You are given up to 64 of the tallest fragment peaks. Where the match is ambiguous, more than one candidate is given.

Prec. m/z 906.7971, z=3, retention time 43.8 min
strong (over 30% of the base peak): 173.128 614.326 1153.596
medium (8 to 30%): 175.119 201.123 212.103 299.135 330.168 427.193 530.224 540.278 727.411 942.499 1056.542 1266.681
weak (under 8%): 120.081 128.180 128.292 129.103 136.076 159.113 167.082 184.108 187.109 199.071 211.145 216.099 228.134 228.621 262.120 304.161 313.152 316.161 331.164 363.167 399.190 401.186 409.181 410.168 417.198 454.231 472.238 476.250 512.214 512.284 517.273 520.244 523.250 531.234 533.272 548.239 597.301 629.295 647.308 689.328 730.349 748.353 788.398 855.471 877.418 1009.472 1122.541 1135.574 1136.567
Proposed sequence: SLESMVTFNLGSSVIPNSQIPNVER
Confidence: confident, 99%
Modified residues: none
Chemical formula: C117H192N32O40S
Error: +0.0 ppm
Intensity explained: 86%
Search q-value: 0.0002
Measured neutral mass: 2717.369 Da
Peak annotations:
120.081: imm. F
159.113: internal SV-CO
173.128: a2+
175.119: y1+
184.108: internal PN-CO
187.109: internal SV
201.123: b2+
211.145: internal IP
212.103: internal PN
216.099: internal SQ
228.134: internal NL
262.120: internal FN
299.135: internal PNS
304.161: y2+
330.168: b3+
331.164: internal GSSV
363.167: internal TFN
399.190: b4-H2O+
417.198: b4+
427.193: internal PNSQ
476.250: internal TFNL
517.273: y4+
520.244: a5+
530.224: b5-H2O+
540.278: internal PNSQI
548.239: b5+
597.301: y5-NH3+
614.326: y5+
629.295: b6-H2O+
647.308: b6+
727.411: y6+
730.349: b7-H2O+
748.353: b7+
855.471: y7+
877.418: b8-H2O+
942.499: y8+
1009.472: b9+
1056.542: y9+
1122.541: b10+
1136.567: y10-NH3+
1153.596: y10+
1266.681: y11+

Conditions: The digest was prepared with trypsin. MS instrument: Q Exactive HF | fragmentation: HCD.